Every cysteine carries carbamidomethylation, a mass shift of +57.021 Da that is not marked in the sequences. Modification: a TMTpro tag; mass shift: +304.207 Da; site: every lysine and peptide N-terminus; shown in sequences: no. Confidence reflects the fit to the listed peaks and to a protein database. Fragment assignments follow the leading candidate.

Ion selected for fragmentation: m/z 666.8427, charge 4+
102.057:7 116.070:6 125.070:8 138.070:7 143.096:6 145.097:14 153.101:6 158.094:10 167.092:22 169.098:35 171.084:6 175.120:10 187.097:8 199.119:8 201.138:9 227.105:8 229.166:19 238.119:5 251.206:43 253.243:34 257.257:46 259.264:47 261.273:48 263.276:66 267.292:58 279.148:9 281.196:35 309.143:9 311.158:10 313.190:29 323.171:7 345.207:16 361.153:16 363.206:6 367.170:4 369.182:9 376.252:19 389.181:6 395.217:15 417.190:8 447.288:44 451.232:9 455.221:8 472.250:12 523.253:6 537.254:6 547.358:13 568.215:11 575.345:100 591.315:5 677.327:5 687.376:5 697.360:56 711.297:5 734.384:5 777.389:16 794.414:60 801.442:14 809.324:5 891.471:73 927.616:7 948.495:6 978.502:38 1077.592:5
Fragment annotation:
175.120 y1 +R
472.250 y4 +PAE
697.360 y6 +PQ
794.414 y7 +P
891.471 y8 +P
978.502 y9 +S
523.253 y20^4
376.252 b1 +A
447.288 b2 +A
575.345 b3 +Q
801.442 b5 +PE
158.094 y1-NH3
455.221 y4-NH3
777.389 y7-NH3
547.358 a3
323.171 internal PPQ
Candidates, best first:
#1 AAQPEEETATSPAVSPPPQPAER | 0.90
Chemical formula: C108[13C]7H183N29[15N]2O41
Calculated monoisotopic mass: 2663.3363 Da
Error: +2.0 ppm
Explained intensity: 39%
Species: Cricetulus griseus
Order not fixed by the main ion series: P4-E5, E6-V14, P18-Q19, P20-E22

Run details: Source organism: Cricetulus griseus. Sample details: run type: fraction series; strain: CHO-K1 GS; material: cells; extract: tryptic peptides, high pH reversed-phase fraction; fraction: fraction 1. The protein sample was treated with trypsin for digestion. Measured on timsTOF Pro.